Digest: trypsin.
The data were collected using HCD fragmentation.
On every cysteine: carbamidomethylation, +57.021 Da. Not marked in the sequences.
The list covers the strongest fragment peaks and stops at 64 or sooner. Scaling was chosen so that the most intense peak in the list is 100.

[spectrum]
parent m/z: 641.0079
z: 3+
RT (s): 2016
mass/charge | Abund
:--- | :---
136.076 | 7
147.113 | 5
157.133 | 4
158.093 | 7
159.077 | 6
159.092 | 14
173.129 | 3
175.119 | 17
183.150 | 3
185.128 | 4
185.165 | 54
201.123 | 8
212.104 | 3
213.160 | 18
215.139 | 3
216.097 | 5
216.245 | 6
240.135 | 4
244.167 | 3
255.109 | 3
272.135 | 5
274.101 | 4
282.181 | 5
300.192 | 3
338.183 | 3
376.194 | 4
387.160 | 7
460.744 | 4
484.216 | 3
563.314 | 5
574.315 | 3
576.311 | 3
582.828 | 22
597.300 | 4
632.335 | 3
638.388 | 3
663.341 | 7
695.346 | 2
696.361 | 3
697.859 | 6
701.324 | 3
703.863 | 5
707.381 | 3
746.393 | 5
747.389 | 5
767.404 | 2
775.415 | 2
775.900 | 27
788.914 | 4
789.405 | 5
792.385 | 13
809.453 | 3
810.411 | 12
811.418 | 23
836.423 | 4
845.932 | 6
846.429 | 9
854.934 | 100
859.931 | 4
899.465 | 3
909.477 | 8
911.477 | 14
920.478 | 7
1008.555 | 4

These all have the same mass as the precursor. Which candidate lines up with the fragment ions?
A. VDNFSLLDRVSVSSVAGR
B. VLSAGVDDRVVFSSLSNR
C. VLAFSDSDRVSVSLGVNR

B

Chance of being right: 99%
Peaks accounted for: 158.093 (y1-NH3), 159.077 (internal-SA), 173.129 (internal-LS-CO), 175.119 (y1), 185.165 (a2), 201.123 (internal-LS), 213.160 (b2), 216.097 (internal-SAG), 272.135 (y2-NH3), 282.181 (b3-H2O), 300.192 (b3), 376.194 (y3), 387.160 (internal-DDR), 574.315 (y10-NH3++), 576.311 (y5), 582.828 (y10++), 663.341 (y6), 697.859 (y12++), 747.389 (y13++), 775.900 (y14++), 810.411 (y7), 811.418 (y15++), 845.932 (y16-H2O++), 846.429 (y16-NH3++), 854.934 (y16++), 909.477 (y8), 911.477 (y17++), 1008.555 (y9)